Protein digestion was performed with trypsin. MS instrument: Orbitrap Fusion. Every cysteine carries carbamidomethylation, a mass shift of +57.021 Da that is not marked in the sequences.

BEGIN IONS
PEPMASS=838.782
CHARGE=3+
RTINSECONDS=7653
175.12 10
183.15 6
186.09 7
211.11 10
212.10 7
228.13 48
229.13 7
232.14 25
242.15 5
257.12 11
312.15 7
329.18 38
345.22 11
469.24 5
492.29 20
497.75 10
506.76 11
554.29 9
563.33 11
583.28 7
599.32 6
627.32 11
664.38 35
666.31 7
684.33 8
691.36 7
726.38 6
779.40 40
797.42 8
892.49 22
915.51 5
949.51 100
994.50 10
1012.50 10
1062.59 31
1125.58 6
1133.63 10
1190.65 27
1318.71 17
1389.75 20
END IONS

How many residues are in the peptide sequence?
Residue count: 27.

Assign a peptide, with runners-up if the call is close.
VQTPGGSVANTIAGAGALGLDTAFIGR 99%

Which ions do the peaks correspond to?
y1 at 175.12, int(AN) at 186.09, b2-NH3 at 211.11, int(PGG) at 212.10, b2 at 228.13, y2 at 232.14, int(IAG) at 242.15, int(AGAG) at 257.12, b3-NH3 at 312.15, b3 at 329.18, y3 at 345.22, int(PGGSVA) at 469.24, y4 at 492.29, y5 at 563.33, y6 at 664.38, b8 at 726.38, y7 at 779.40, b9 at 797.42, y8 at 892.49, y9 at 949.51, b11-H2O at 994.50, b11 at 1012.50, y10 at 1062.59, b12 at 1125.58, y11 at 1133.63, y12 at 1190.65, y14 at 1318.71, y15 at 1389.75

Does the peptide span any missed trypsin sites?
No.

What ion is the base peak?
Identity of m/z 949.51: y9 - the last 9 residues (GLDTAFIGR), charge 1+.

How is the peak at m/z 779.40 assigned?
m/z 779.40: y7, the last 7 residues (DTAFIGR), charge 1+.